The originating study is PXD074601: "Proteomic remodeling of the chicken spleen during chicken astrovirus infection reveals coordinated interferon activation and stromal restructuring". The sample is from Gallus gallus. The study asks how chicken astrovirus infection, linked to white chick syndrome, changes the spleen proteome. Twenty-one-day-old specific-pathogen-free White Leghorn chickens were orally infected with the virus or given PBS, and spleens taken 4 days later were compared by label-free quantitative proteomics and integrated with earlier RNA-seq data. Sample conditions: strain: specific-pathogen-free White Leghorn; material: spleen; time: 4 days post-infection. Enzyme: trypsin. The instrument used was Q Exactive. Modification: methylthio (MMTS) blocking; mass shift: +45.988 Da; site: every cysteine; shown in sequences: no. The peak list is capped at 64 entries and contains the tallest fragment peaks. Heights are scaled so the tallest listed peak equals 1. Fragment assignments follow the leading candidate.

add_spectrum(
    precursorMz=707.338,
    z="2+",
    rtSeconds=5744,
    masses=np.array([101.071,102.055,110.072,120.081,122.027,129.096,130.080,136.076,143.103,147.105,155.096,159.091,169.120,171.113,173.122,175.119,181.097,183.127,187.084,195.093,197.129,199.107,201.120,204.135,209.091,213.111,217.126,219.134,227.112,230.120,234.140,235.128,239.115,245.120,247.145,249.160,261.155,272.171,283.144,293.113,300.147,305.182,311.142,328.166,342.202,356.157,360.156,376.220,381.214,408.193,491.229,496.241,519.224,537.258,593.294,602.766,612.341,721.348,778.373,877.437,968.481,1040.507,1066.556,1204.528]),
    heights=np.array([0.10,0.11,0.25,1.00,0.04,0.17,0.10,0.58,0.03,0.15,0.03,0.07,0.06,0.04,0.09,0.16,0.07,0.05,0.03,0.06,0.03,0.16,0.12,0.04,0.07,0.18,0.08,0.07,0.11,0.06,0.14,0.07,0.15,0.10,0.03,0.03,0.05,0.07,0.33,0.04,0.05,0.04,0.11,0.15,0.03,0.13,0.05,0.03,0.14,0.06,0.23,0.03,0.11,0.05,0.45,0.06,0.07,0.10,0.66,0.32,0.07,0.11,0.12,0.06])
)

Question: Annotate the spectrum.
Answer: 381.214 (y3) | 496.241 (y4) | 593.294 (y5) | 721.348 (y7) | 778.373 (y8) | 877.437 (y9) | 1040.507 (y10) | 209.091 (b2-18) | 356.157 (b3-18) | 519.224 (b4-18) | 102.055 (a1) | 199.107 (a2) | 283.144 (int(FY-28)) | 311.142 (int(FY)) | 360.156 (int(PDF)) | 408.193 (int(PFY)) | 120.081 (immonium F) | 136.076 (immonium Y)

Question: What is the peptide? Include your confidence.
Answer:
#1 EPFYVGGAPDFSK, probability 0.99